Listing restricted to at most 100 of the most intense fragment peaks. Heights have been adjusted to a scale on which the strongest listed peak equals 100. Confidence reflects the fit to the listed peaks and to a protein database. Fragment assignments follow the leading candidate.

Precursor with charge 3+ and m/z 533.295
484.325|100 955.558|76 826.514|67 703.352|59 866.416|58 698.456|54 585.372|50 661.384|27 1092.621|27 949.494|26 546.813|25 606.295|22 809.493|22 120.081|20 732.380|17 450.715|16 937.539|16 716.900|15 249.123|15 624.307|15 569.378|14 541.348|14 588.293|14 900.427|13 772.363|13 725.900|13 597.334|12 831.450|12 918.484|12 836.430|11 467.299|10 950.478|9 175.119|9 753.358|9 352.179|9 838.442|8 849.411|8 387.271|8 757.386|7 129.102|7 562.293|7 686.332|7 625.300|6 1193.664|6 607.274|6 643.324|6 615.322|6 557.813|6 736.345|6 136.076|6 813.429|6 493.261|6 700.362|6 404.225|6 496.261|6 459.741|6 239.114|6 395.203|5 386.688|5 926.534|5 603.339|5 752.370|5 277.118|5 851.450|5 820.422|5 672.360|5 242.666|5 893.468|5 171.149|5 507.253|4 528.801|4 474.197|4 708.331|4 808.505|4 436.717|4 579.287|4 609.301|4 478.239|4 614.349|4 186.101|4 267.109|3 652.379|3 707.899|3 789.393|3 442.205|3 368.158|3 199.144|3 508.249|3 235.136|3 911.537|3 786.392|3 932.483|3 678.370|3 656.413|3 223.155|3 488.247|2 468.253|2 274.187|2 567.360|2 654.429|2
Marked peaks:
175.119	y1
274.187	y2
387.271	y3
484.325	y4
242.666	y4++
585.372	y5
698.456	y6
826.514	y7
955.558	y8
1092.621	y9
546.813	y9++
1193.664	y10
597.334	y10++
661.384	y11++
725.900	y12++
277.118	b2
643.324	b5
772.363	b6
386.688	b6++
900.427	b7
450.715	b7++
507.253	b8++
467.299	y4-NH3
567.360	y5-H2O
808.505	y7-H2O
809.493	y7-NH3
937.539	y8-H2O
652.379	y11-H2O++
716.900	y12-H2O++
488.247	b4-H2O
442.205	b7-NH3++
249.123	a2
615.322	a5
239.114	TH internal
267.109	HE internal
368.158	THE internal
508.249	HEQL internal
120.081	Imm-F
Best hit: FEKTHEQLTPLVR
Confidence: 99%
PTMs: none
Theoretical neutral mass: 1596.8624 Da
Matched intensity: 56%
Cleavages seen: 12 of 12
Source protein: Apolipoprotein A-II (Apoa2, P09813)
Protein positions: 65-77
Protein's organism: Mus musculus
Cleavage: one end was not made by the enzyme
Residues the ladder does not order: none

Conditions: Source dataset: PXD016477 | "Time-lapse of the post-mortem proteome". The sample was prepared from Mus musculus. Recorded for this sample: strain: CBB6F1; material: mandible (dentary); genotype: wild type; treatment: post-mortem at 21 °C; time: 24 h post-mortem. Peptides were produced with trypsin as the protease. Instrument used: Q Exactive.